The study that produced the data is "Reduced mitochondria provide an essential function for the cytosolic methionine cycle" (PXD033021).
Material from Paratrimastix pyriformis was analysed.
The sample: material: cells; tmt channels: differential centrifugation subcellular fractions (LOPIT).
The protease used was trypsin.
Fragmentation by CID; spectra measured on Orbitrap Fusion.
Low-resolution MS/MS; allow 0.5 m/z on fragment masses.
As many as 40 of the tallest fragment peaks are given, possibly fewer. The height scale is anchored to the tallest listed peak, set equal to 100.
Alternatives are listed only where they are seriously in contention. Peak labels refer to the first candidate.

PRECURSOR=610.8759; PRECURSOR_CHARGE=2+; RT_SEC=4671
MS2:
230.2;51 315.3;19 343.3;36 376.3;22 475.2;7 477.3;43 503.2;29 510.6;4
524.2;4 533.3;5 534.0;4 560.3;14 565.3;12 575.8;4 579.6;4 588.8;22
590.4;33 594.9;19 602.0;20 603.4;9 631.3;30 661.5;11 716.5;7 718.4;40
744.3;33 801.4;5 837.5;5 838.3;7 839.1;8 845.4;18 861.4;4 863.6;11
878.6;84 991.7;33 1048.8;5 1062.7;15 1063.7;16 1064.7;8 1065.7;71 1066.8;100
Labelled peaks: [(376.3, "y1"), (477.3, "y2"), (590.4, "y3"), (661.5, "y4"), (718.4, "y5"), (878.6, "y6"), (343.3, "b1"), (503.2, "b2"), (560.3, "b3"), (631.3, "b4"), (744.3, "b5"), (845.4, "b6"), (861.4, "y6-NH3"), (315.3, "a1"), (475.2, "a2"), (603.4, "a4"), (716.5, "a5"), (602.0, "precursor-H2O 2+")]
Top hit: [TMT6plex]-LC[Carbamidomethyl]GAITK[TMT6plex]
How sure: firm
PTMs: a TMT 6/10/11-plex tag on the N-terminus, carbamidomethylation on C2 and a TMT 6/10/11-plex tag on K7
Precursor mass error: +0.7 ppm
Backbone bonds with an ion: 6 of 6
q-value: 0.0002
Protein match: U3 small nucleolar ribonucleoprotein IMP3 (PAPYR_6780, A0ABQ8UEH6)
Protein positions: 50-56
Protein's organism: Paratrimastix pyriformis